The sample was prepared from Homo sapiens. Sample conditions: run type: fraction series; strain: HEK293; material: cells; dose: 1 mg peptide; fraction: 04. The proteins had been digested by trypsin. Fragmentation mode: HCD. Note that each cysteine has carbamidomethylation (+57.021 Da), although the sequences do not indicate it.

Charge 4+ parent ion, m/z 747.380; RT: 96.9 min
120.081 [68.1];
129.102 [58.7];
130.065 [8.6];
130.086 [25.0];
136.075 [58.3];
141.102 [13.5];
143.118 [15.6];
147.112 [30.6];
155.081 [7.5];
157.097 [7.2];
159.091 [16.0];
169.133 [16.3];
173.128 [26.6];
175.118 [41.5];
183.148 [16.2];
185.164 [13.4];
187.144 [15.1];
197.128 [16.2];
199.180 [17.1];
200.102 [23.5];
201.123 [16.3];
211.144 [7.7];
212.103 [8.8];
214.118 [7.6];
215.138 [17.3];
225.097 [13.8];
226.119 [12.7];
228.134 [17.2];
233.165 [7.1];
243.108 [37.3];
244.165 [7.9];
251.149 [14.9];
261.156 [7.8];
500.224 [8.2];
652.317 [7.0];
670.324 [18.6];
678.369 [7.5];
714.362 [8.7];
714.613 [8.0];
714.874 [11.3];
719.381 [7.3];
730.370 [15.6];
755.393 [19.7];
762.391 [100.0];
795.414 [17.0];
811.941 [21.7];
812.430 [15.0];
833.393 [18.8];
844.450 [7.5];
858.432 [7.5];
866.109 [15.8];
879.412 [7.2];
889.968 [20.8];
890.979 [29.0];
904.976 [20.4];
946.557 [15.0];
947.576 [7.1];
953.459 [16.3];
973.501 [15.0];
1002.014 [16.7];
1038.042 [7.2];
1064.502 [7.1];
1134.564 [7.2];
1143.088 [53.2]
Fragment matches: 175.118: y1; 755.393: y13²⁺; 811.941: y14²⁺; 904.976: y15²⁺; 973.501: y16²⁺; 1002.014: y17²⁺; 1143.088: y20²⁺; 762.391: y20³⁺; 795.414: y21³⁺; 243.108: b2; 1134.564: y20-NH3²⁺; 225.097: b2-H2O; 120.081: F immonium; 159.091: W immonium
Likeliest peptide: [Carbamyl]-AQMQTVPNAGHWIHADRPQDFIAAIR
ID confidence: very likely, 90%
Share of listed intensity explained: 37%
Backbone bonds with an ion: 9 of 25
Neutral mass: 2985.491 Da